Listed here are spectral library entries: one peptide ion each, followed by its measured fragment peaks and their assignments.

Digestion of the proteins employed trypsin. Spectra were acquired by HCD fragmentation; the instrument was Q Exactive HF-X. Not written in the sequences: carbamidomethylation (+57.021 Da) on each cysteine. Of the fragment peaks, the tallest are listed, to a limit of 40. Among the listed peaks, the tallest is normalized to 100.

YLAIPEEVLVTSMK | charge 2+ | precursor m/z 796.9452
120.08	5	?
125.84	3	?
129.10	5	y1-18
134.10	6	?
136.08	25	Imm-Y
147.11	6	y1
157.14	9	int(LA-28)
185.13	4	int(LA)
195.08	7	?
212.11	9	?
213.09	5	?
249.16	38	a2
262.14	7	?
272.18	58	?
277.16	72	b2
291.17	11	?
312.16	5	?
348.20	100	b3
356.15	5	int(PEE)
361.21	4	?
433.29	13	a4
455.22	5	int(PEEV)
461.28	6	b4
466.24	9	y4
565.31	5	y5
566.81	15	y10(2+)
568.31	7	int(PEEVL)
667.38	6	int(PEEVLV)
678.40	5	y6
817.46	5	?
906.51	4	y8
930.54	4	?
931.55	5	?
1030.55	5	?
1117.62	5	?
1132.61	83	y10
1245.69	5	y11
1265.70	4	?
1301.72	6	?
1316.73	8	y12
Estimated confidence: 0.99

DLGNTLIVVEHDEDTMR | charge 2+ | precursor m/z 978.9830
120.08	32	?
133.09	26	?
175.12	35	y1
210.03	22	?
229.12	18	b2
233.17	65	?
261.16	100	?
375.24	21	?
407.21	29	y3
446.28	24	?
501.23	26	b5
568.13	40	?
570.13	30	?
596.31	25	b6-18
597.30	23	?
609.34	19	?
614.32	26	b6
737.41	27	?
848.91	26	?
852.43	30	?
865.43	22	?
903.37	33	y7
923.47	40	?
970.47	26	precursor-17(2+)
1032.42	48	y8
1037.52	56	?
1115.64	25	?
1131.49	63	y9
1132.46	18	?
1160.65	18	?
1162.59	18	?
1186.67	18	?
1216.66	26	?
1217.66	37	?
1223.59	42	?
1230.56	91	y10
1324.66	42	?
1343.65	49	y11
1425.69	20	?
1597.75	33	?
Estimated confidence: 0.99

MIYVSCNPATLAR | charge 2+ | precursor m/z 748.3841
120.08	36	?
129.10	13	?
136.08	34	Imm-Y
143.12	16	?
147.11	14	?
171.11	14	?
175.12	16	y1
217.14	78	a2
230.08	14	?
235.11	9	?
235.15	28	int(YV-28)
245.14	65	b2
263.11	19	?
263.14	12	int(YV)
300.94	9	?
309.19	30	?
400.19	21	?
408.20	50	b3
468.25	10	?
485.28	10	?
503.30	18	?
602.37	16	?
628.39	35	y6
673.41	30	?
742.43	16	y7
786.49	17	?
787.50	19	?
902.46	25	y8
914.56	10	?
915.57	13	?
980.57	19	?
981.57	48	?
982.57	63	?
989.50	100	y9
1016.97	9	?
1030.59	20	?
1088.56	41	y10
1131.64	11	?
1232.68	10	?
1251.63	38	y11
Estimated confidence: 0.99

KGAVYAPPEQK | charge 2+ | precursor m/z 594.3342
102.06	15	Imm-E
110.07	9	?
129.10	62	y1-18
130.09	34	y1-17
130.10	10	?
136.08	27	Imm-Y
147.11	53	y1
152.06	16	?
178.06	9	?
217.77	16	?
240.14	17	b3-17
257.16	12	b3
258.15	44	y2-17
267.12	29	?
275.18	11	y2
276.16	33	?
300.92	16	?
318.09	20	?
335.11	24	?
340.14	11	?
408.13	8	?
419.31	15	?
488.31	9	?
543.20	10	?
562.82	29	?
585.80	24	?
586.29	26	?
590.34	22	b6
591.33	9	?
598.33	48	y5
645.34	100	?
669.37	16	y6
701.29	28	?
742.41	8	?
806.42	21	?
814.38	36	?
832.43	13	y7
913.46	59	?
1042.49	41	?
1059.56	10	y10
Estimated confidence: 0.99